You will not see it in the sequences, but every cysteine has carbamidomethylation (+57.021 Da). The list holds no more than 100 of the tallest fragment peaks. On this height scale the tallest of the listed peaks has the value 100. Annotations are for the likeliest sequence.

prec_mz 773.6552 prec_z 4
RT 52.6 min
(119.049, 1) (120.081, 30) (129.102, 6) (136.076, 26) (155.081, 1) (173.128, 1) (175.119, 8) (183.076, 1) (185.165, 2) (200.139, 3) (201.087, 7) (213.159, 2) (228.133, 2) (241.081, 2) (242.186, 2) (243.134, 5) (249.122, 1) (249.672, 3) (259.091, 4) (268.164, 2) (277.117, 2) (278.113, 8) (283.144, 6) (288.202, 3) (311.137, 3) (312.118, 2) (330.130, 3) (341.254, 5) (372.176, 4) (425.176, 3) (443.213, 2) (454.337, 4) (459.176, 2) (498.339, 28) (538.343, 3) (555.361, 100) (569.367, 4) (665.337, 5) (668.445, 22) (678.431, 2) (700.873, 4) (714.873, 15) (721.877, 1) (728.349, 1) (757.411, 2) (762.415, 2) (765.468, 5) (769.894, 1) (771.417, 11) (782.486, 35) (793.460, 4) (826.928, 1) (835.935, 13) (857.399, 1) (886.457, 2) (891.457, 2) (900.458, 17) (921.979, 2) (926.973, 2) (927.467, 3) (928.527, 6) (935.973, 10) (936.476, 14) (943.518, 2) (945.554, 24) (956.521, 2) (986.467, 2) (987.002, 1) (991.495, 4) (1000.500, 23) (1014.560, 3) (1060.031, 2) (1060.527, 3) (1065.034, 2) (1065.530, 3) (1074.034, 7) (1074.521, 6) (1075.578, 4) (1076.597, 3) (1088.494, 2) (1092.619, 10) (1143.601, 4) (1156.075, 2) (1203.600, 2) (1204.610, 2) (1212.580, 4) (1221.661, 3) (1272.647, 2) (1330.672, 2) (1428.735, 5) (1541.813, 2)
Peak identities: 120.081 [F immonium]; 136.076 [Y immonium]; 155.081 [int(GP)]; 175.119 [y1]; 183.076 [int(AE-H2O)]; 185.165 [int(LV-CO)]; 200.139 [int(NI-CO)]; 201.087 [int(AE)]; 213.159 [int(LV)]; 228.133 [int(NI)]; 241.081 [int(EE-H2O)]; 242.186 [b2]; 243.134 [int(LE)]; 249.122 [int(EF-CO)]; 249.672 [y4(2+)]; 259.091 [int(EE)]; 268.164 [int(IGP)]; 277.117 [int(EF)]; 278.113 [int(YN)]; 283.144 [int(FY-CO)]; 288.202 [y2]; 311.137 [int(FY)]; 312.118 [int(AEE-H2O)]; 330.130 [int(AEE)]; 341.254 [b3]; 372.176 [int(LEE)]; 443.213 [int(LEEA)]; 454.337 [b4]; 498.339 [y4]; 555.361 [y5]; 569.367 [b5]; 665.337 [b12(2+)]; 668.445 [y6]; 714.873 [b13(2+)]; 762.415 [b14-H2O(2+)]; 765.468 [y7-NH3]; 771.417 [b14(2+)]; 782.486 [y7]; 826.928 [b15-H2O(2+)]; 835.935 [b15(2+)]; 891.457 [b16-H2O(2+)]; 900.458 [b16(2+)]; 926.973 [b17-H2O(2+)]; 927.467 [b17-NH3(2+)]; 928.527 [y8-NH3]; 935.973 [b17(2+)]; 936.476 [b17(2+) iso1]; 943.518 [b8]; 945.554 [y8]; 991.495 [b18-H2O(2+)]; 1000.500 [b18(2+)]; 1014.560 [b9]; 1065.034 [b19-H2O(2+)]; 1065.530 [b19-H2O(2+) iso1]; 1074.034 [b19(2+)]; 1092.619 [y9]; 1143.601 [b10]; 1212.580 [b21(2+)]; 1221.661 [y10]; 1272.647 [b11]; 1428.735 [b13]; 1541.813 [b14]
Call: KLVLDKDMAEEGVLEEAEFYNIGPLIR (prob. 0.99)
Matched intensity: 89%; Protein match: BTB/POZ domain-containing protein KCTD17 (KCTD17, Q8N5Z5); Observed mass: 3090.592 Da; Order taken from the database: K1-L2, K6-M8, P24-L25

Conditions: Sampled organism(s): Homo sapiens. Fragmentation technique: HCD.